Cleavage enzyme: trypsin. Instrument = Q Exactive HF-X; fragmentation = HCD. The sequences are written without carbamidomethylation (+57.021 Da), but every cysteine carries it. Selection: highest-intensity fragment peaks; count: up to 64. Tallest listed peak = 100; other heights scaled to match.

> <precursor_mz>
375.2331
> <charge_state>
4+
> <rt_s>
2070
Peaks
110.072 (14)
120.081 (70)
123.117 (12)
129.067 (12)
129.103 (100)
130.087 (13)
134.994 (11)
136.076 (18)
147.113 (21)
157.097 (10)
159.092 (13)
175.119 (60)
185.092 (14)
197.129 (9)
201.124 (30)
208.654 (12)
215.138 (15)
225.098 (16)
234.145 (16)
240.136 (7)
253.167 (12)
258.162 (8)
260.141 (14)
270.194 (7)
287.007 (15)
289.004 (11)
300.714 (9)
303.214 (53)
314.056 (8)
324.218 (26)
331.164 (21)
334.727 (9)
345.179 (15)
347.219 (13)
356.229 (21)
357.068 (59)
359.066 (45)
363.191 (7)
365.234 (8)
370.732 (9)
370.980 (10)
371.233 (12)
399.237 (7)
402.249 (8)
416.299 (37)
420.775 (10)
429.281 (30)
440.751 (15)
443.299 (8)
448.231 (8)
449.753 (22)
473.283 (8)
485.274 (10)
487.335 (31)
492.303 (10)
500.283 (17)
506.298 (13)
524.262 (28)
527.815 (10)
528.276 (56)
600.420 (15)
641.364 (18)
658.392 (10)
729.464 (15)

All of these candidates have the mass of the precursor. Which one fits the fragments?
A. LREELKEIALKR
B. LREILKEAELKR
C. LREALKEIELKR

The peptide is LREELKEIALKR (A). Matched b and y fragment ions: 17 for A, 6 for B and 7 for C.

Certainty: confident, 99%
Peak labels: y1+ 175.119, y2+ 303.214, y3+ 416.299, y3++ 208.654, y4+ 487.335, y5+ 600.420, y5++ 300.714, y6+ 729.464, y6++ 365.234, y7++ 429.281, y8+++ 324.218, b2+ 270.194, b3+ 399.237, b4+ 528.276, b5+ 641.364, b7++ 449.753, b8++ 506.298, y6-H2O++ 356.229, y7-NH3++ 420.775, b2-NH3+ 253.167, b7-H2O++ 440.751, a4+ 500.283, prec-H2O++++ 370.732, prec-NH3++++ 370.980, prec-NH3++++ 13C 371.233